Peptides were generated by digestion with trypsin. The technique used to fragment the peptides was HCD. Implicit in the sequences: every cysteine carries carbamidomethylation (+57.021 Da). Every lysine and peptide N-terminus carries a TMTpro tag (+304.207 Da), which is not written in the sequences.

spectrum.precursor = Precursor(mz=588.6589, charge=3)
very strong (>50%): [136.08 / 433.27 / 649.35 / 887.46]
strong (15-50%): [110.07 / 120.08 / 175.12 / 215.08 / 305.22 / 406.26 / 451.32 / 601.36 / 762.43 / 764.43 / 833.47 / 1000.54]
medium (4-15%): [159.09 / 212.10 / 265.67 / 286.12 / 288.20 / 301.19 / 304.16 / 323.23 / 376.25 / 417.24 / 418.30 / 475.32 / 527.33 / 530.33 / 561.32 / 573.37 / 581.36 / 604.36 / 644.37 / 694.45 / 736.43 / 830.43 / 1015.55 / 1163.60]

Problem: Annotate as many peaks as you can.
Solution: y1 (175.12) | y2 (288.20) | y3 (417.24) | y4²⁺ (265.67) | y5 (644.37) | y7 (830.43) | y8 (887.46) | y9 (1000.54) | y10 (1163.60) | b1 (433.27) | b2 (530.33) | b3 (601.36) | b4 (764.43) | a3 (573.37) | a4 (736.43) | imm(Y) (136.08) | cleaved tag (305.22)

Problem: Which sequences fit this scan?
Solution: QPAYLGGENLELR
Certainty: almost certain
Alternatives: none

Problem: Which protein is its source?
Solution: Chromodomain-helicase-DNA-binding protein 2 (CHD2, O14647), residues 473 to 485.